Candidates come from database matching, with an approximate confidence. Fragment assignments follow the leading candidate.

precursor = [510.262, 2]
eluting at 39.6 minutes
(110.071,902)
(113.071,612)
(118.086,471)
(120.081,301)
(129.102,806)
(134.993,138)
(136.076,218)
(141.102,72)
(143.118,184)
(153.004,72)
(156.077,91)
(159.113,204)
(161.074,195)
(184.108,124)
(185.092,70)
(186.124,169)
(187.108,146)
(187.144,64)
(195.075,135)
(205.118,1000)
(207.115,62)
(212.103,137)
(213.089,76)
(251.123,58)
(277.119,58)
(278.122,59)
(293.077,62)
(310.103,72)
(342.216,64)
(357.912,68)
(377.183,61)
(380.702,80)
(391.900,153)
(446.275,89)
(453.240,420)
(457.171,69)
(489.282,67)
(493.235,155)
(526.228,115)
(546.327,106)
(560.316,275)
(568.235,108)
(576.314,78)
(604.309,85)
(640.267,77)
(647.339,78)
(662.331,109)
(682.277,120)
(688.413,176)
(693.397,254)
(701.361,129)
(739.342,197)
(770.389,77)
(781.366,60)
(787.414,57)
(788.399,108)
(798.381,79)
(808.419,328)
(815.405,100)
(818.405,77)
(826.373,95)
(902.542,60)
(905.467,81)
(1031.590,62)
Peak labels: 118.086: y1 +V | 205.118: y2 +S | 546.327: y6 | 693.397: y7 +F | 808.419: y8 +D | 905.467: y9 +P | 453.240: y9^2 | 212.103: b2 +NP | 815.405: b8 | 187.108: y2-H2O | 195.075: b2-NH3 | 310.103: b3-NH3 | 457.171: b4-NH3 | 798.381: b8-NH3 | 184.108: a2 | 787.414: a8 | 342.216: int. KGGV | 120.081: imm F
Ranking:
  NPDFKGGVSV (0.99)
Chemical formula: C45H70N12O15
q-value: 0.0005
Protein match: SEC23-interacting protein (SEC23IP, Q9Y6Y8)
Location: 570-579
Species: Homo sapiens

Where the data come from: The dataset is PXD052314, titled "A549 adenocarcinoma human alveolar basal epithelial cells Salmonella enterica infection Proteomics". Organisms in this study: Escherichia coli and Homo sapiens. Recorded for this sample: strain: A549; material: cells. Undigested sample; no protease applied. MS2 spectra: HCD, acquired on Orbitrap Exploris 480.